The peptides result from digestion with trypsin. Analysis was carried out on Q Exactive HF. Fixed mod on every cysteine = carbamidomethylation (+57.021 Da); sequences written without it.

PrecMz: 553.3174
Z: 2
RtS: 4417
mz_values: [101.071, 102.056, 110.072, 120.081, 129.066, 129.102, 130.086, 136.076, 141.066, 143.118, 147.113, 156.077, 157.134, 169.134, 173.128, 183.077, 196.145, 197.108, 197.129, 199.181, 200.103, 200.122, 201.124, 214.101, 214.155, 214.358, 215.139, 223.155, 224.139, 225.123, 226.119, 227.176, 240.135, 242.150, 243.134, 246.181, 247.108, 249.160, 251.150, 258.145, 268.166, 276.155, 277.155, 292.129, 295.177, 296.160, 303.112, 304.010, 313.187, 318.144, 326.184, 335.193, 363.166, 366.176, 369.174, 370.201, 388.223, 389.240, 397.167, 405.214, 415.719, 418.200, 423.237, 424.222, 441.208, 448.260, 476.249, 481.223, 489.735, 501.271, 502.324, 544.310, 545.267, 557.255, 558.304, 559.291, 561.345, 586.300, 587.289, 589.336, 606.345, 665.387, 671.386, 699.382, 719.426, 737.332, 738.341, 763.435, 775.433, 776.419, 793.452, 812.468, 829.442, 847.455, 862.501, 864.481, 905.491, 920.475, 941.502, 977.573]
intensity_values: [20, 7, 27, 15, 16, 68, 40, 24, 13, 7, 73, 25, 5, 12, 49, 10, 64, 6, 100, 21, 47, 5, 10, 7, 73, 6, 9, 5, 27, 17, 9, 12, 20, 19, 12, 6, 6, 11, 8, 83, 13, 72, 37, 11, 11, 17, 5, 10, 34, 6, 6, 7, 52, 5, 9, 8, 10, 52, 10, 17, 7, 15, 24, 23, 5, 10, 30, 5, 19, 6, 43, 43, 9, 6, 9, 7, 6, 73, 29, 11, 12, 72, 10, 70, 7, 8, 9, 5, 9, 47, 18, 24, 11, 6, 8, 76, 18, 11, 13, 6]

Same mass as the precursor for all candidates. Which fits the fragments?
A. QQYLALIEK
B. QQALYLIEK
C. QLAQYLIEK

Which one? C, QLAQYLIEK. In terms of matched b and y ions, the counts are 5 for A, 6 for B and 10 for C.

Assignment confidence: 0.99
Annotation:
147.113,y1
276.155,y2
389.240,y3
502.324,y4
665.387,y5
793.452,y6
864.481,y7
977.573,y8
242.150,b2
313.187,b3
129.102,y1-H2O
130.086,y1-NH3
258.145,y2-H2O
775.433,y6-H2O
776.419,y6-NH3
388.223,y6-H2O^2
847.455,y7-NH3
224.139,b2-H2O
225.123,b2-NH3
295.177,b3-H2O
296.160,b3-NH3
423.237,b4-H2O
424.222,b4-NH3
586.300,b5-H2O
699.382,b6-H2O
812.468,b7-H2O
941.502,b8-H2O
101.071,a1
214.155,a2
544.310,p-H2O^2
199.181,int LI-CO
200.103,int AQ
215.139,int IE-CO
227.176,int LI
243.134,int IE
249.160,int YL-CO
277.155,int YL
292.129,int QY
363.166,int AQY
405.214,int QYL
476.249,int LAQY
102.056,E immonium
136.076,Y immonium